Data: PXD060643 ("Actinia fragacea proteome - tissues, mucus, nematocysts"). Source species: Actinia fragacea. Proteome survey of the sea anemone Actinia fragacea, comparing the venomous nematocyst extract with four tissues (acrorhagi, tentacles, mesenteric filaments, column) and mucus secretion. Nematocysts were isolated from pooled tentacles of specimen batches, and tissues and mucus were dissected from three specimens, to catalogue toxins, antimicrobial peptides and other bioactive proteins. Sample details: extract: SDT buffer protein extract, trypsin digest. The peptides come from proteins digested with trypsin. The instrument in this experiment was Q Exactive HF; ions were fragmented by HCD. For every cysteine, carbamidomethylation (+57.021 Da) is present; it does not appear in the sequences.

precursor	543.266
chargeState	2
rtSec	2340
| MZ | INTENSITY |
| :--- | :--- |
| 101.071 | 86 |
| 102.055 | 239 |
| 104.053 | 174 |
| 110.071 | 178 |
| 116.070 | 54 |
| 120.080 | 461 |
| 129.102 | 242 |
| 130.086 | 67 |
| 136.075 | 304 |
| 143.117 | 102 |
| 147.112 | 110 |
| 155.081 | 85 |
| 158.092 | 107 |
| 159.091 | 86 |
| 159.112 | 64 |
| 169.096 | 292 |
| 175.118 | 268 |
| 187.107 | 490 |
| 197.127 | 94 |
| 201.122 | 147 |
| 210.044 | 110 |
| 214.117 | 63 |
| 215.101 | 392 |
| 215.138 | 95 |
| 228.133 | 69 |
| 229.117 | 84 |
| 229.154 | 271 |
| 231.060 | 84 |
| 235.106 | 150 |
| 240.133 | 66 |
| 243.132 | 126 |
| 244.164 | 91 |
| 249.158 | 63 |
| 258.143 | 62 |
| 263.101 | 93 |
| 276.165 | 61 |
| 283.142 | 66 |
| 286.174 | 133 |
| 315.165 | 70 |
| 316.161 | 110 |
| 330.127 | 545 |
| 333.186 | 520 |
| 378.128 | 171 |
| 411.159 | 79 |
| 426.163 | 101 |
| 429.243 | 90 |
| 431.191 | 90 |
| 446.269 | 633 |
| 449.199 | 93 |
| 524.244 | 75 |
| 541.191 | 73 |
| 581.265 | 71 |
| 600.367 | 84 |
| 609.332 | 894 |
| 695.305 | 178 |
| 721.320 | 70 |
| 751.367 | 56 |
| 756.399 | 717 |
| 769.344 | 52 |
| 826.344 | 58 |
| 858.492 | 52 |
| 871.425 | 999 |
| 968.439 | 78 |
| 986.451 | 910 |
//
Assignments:
y1 +R: 175.118
y2 +T: 276.165
y3 +G: 333.186
y4 +I: 446.269
y5 +Y: 609.332
y6 +F: 756.399
y7 +D: 871.425
y8 +D: 986.451
b2 +VD: 215.101
b3 +D: 330.127
y1-NH3: 158.092
y3-NH3: 316.161
y4-NH3: 429.243
y8-H2O: 968.439
a2: 187.107
internal DD: 231.060
internal DF-CO: 235.106
internal DF: 263.101
internal DDF: 378.128
internal DFY: 426.163
internal DDFY: 541.191
F immonium: 120.080
Y immonium: 136.075
Candidate: VDDFYIGTR
Reliability: high, 99%
Modified residues: none; Elemental formula: C49H72N12O16; Theoretical neutral mass: 1084.5189 Da; Intensity explained: 66%; Bond coverage: 8 of 8; Precursor neutral mass: 1084.517 Da